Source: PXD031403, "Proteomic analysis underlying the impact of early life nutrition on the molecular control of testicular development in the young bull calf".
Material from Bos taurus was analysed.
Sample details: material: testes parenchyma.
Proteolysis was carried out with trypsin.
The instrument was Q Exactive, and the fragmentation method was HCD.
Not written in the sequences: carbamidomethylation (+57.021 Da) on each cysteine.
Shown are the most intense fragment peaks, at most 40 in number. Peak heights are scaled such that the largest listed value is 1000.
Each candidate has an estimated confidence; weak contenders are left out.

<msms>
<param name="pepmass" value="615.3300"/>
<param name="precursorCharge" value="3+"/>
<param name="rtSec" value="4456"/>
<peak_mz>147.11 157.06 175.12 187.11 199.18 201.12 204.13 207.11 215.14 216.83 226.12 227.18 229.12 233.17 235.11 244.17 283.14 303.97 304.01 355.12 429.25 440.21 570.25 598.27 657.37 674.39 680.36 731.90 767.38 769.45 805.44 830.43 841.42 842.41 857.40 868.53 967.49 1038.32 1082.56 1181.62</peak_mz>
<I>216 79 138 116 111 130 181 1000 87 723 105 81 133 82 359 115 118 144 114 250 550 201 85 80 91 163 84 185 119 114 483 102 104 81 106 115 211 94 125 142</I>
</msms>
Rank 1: AYFDLQTHVIQVPQGK
ID confidence: 99%
Calculated mass: 1842.9628 Da; Cleavages seen: 8 of 15; Organism: Bos taurus; Neutral mass: 1842.968 Da; Order not shown by the fragments: A1-Y2, L5-H8, I10-V12, P13-Q14
Matched peaks: 207.11 [a2], 429.25 [y4], 805.44 [y14²⁺], 235.11 [b2], 147.11 [y1], 731.90 [y13²⁺], 204.13 [y2], 674.39 [y12²⁺], 229.12 [int. DL], 201.12 [int. DL-CO], 283.14 [int. PQG], 187.11 [y2-NH3], 868.53 [y8], 769.45 [y7], 226.12 [int. PQ]